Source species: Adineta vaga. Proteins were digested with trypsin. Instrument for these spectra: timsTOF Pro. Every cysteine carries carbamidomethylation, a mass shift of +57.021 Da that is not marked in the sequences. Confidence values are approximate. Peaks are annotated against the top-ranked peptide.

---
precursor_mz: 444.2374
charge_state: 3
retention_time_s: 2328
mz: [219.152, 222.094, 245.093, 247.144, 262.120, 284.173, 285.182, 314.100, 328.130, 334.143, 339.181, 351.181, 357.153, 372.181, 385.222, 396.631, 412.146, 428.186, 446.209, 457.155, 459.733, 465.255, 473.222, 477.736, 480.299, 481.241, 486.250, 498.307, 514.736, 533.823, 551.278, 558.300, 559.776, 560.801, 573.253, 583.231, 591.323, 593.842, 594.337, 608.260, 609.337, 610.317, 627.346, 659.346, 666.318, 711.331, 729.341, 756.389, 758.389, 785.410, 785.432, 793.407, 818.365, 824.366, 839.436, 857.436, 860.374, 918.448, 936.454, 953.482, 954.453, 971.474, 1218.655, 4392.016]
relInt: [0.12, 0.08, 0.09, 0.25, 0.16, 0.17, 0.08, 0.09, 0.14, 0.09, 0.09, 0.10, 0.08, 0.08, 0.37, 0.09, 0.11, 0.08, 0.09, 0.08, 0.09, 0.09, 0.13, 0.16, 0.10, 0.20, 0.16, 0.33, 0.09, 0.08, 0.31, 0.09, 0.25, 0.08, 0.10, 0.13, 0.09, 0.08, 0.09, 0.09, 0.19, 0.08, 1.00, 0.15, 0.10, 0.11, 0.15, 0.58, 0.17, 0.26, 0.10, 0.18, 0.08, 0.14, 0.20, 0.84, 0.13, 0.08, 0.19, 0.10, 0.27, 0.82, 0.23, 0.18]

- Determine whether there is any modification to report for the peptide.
  Negative.

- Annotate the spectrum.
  {"int. VF": 247.144, "int. FN": 262.120, "y2+": 284.173, "y3+": 385.222, "int. TEEL": 473.222, "y8-NH3++": 477.736, "y4-H2O+": 480.299, "int. ELTH": 481.241, "y8++": 486.250, "y4+": 498.307, "b5-NH3+": 558.300, "y9++": 559.776, "y5-H2O+": 609.337, "y5-NH3+": 610.317, "y5+": 627.346, "y6+": 756.389, "y7-H2O+": 839.436, "y7+": 857.436, "y8-H2O+": 953.482, "y8-NH3+": 954.453, "y8+": 971.474}

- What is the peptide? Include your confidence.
  IVFNTEELTHK (confident, 99%)

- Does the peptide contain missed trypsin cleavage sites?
  There are none.

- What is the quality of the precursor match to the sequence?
  Calculation gives m/z 444.2382, hence an error of -1.9 ppm.

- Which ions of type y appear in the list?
  y2, y3, y4, y5, y6, y7, y8 and y9.

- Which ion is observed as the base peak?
  The ion at m/z 627.346 is y5+, corresponding to the last 5 residues (ELTHK), charge 1+.